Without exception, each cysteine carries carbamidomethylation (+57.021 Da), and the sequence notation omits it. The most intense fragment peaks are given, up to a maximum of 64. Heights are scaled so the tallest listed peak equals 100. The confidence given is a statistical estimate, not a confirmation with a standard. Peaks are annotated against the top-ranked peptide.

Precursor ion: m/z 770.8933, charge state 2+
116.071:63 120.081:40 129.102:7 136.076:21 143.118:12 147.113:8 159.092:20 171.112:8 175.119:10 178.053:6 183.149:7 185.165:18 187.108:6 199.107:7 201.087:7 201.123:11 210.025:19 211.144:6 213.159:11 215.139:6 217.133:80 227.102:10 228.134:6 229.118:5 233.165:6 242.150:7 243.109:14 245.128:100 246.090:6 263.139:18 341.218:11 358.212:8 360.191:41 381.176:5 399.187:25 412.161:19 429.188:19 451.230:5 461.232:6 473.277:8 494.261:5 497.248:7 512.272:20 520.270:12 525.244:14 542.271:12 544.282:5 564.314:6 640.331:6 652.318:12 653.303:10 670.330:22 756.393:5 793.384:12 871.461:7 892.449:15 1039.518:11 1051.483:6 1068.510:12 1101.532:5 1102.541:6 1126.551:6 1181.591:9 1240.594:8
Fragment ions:
- 245.128: y2-H2O
- 116.071: y1
- 360.191: y3
- 120.081: immonium F
- 399.187: internal-PTAE
- 670.330: b5
- 512.272: internal-PTAEL
- 159.092: immonium W
- 412.161: b3-NH3
- 429.188: b3
- 263.139: y2
- 243.109: b2
- 525.244: b4-NH3
- 652.318: b5-H2O
- 542.271: b4
- 1068.510: b9
- 653.303: b5-NH3
- 1181.591: b10
- 473.277: y4
- 358.212: internal-LPF
- 871.461: y8
- 1051.483: b9-NH3
- 756.393: y7-H2O
ID: QNWLQPTAELPFP
Match confidence: 99%
Alternative assignments: none
Theoretical neutral mass: 1539.7722 Da | Precursor error: -0.1 ppm | Backbone bonds with an ion: 8 of 12 | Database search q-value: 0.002 | Protein: Phytanoyl-CoA dioxygenase domain-containing protein 1 (PLOB_00028442, A0ABN8NU73) | Protein positions: 276-288 | Neutral mass: 1539.772 Da | Peptide ends: one end was not made by the enzyme | Order taken from the database: Q1-N2, P6-E9

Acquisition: Biological source: Porites lobata. Conditions of this sample: material: coral fragment; extract: host S9 post-mitochondrial protein fraction, tryptic digest. The digestion used trypsin. Recorded with HCD fragmentation (instrument: Q Exactive).